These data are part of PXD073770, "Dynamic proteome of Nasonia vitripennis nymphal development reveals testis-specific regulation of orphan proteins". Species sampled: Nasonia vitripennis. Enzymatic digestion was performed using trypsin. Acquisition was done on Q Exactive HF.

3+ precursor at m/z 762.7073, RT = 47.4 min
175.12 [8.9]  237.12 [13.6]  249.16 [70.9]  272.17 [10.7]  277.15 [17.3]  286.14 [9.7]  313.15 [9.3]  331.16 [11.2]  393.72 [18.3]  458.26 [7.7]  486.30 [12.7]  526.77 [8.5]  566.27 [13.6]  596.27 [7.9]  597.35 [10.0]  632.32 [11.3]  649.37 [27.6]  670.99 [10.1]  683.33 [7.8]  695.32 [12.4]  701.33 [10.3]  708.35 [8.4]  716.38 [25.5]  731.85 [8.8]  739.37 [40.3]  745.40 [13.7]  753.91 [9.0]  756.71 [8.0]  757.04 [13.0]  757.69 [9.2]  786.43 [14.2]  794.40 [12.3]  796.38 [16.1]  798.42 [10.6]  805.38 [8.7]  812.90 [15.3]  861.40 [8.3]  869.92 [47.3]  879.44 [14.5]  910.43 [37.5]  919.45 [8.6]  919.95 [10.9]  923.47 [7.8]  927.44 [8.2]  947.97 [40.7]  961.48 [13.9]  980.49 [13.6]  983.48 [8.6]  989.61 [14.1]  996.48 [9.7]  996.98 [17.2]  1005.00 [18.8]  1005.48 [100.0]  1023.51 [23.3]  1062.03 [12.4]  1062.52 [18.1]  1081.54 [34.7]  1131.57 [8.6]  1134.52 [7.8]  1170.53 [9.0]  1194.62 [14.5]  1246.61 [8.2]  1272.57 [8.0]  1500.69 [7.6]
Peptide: YLN[Deamidated]GVNFPGRDEHHYITPR (0.99)
Modified residues: deamidation on N3
Formula: C103H148N30O30
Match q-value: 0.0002
Order not fixed by the main ion series: P8-D11, E12-H13, I16-T17
Ion assignments: y1 +R = 175.12; y2 +P = 272.17; y4 +IT = 486.30; y5 +Y = 649.37; y6 +H = 786.43; y6++ = 393.72; y8++ +EH = 526.77; y12++ = 739.37; y13++ +F = 812.90; y14++ +N = 869.92; y15++ +V = 919.45; y16++ +G = 947.97; y16+++ = 632.32; y17++ +N[Deamidated] = 1005.48; y18++ +L = 1062.03; y18+++ = 708.35; b2 +YL = 277.15; b13 = 1500.69; y14-NH3++ = 861.40; y17-H2O++ = 996.48; y17-NH3++ = 996.98; a2 = 249.16; precursor-H2O+++ = 756.71; internal LN[Deamidated]G = 286.14; precursor-H2O+++ iso1 = 757.04; y15++ iso1 = 919.95; y18++ iso1 = 1062.52